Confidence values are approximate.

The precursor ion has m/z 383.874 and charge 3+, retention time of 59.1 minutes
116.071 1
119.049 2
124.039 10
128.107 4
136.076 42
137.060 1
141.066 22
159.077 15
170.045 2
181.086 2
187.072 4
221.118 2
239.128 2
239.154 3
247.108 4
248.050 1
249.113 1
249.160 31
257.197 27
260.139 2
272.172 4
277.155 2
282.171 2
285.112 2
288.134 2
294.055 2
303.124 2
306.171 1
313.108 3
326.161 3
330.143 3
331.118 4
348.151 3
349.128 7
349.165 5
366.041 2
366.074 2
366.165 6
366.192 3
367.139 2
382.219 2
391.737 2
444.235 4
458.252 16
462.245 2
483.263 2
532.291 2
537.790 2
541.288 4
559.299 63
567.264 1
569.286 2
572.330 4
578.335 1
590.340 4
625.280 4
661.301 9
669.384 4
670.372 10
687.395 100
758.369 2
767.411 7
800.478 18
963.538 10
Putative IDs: {"GEYIKTWRP": "very strong"}
Chemical formula: C54H80N14O14
Bonds covered: 7 of 8
Peak assignments: 116.071 -> y1, 136.076 -> Imm-Y, 159.077 -> a2, 187.072 -> b2, 221.118 -> y3-NH3^2, 249.160 -> YI-CO internal, 260.139 -> TW-CO internal, 272.172 -> y2, 277.155 -> YI internal, 288.134 -> TW internal, 391.737 -> y6-H2O^2, 444.235 -> TWR internal, 458.252 -> y3, 537.790 -> y8-H2O^2, 541.288 -> y4-H2O, 559.299 -> y4, 572.330 -> KTWR internal, 669.384 -> y5-H2O, 670.372 -> y5-NH3, 687.395 -> y5, 800.478 -> y6, 963.538 -> y7

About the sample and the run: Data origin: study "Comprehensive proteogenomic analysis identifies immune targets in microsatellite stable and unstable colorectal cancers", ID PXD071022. The sample originates from Homo sapiens. Experimental condition: material: primary tumor tissue (large intestine); clinical group: mucinous adenocarcinoma; extract: HLA class I peptides (W6/32 immunoprecipitation). Protease treatment was omitted before the peptides were measured. Measured on Orbitrap Ascend.